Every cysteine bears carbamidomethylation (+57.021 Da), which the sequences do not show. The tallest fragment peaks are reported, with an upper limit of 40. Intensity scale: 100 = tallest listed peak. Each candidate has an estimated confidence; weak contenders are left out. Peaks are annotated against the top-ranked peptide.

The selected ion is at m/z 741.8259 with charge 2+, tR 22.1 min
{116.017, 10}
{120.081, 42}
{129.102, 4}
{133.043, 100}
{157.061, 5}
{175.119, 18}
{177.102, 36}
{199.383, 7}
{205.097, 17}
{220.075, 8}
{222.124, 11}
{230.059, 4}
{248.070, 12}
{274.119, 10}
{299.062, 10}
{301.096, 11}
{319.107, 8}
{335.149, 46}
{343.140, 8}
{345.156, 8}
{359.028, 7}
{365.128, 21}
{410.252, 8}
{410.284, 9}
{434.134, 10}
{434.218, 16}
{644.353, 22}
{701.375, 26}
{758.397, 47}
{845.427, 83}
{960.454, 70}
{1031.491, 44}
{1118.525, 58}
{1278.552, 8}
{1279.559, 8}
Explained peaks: 175.119: y1; 335.149: y2; 434.218: y3; 644.353: y5; 701.375: y6; 758.397: y7; 845.427: y8; 960.454: y9; 1031.491: y10; 1118.525: y11; 1278.552: y12; 205.097: b2; 365.128: b3; 177.102: a2; 220.075: int(CS-CO); 230.059: int(CS-H2O); 248.070: int(CS); 301.096: int(CSA-H2O); 319.107: int(CSA); 434.134: int(CSAD); 120.081: imm(F); 133.043: imm(C(cam)); 1279.559: y12 iso1
Proposed peptide: GFCSADSGGPLVCR
Confidence: 0.99
Other possibilities: none
Elemental formula: C60H95N19O21S2
Bonds covered: 11 of 13
Protein match: Serine protease 57 (PRSS57, Q6UWY2)
Organism: Homo sapiens
Measured neutral mass: 1481.637 Da
Stretches of unproven order: G1-F2, P10-L11

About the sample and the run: Source organism: Homo sapiens. Experimental condition: material: neutrophil extracellular trap proteins (nuclease-released); treatment: PMA (phorbol 12-myristate 13-acetate); dose: 50 nM; time: 4 h stimulation; medium: RPMI 1640 with 2% human AB serum. Protein cleavage by trypsin. For these measurements the instrument was Q Exactive.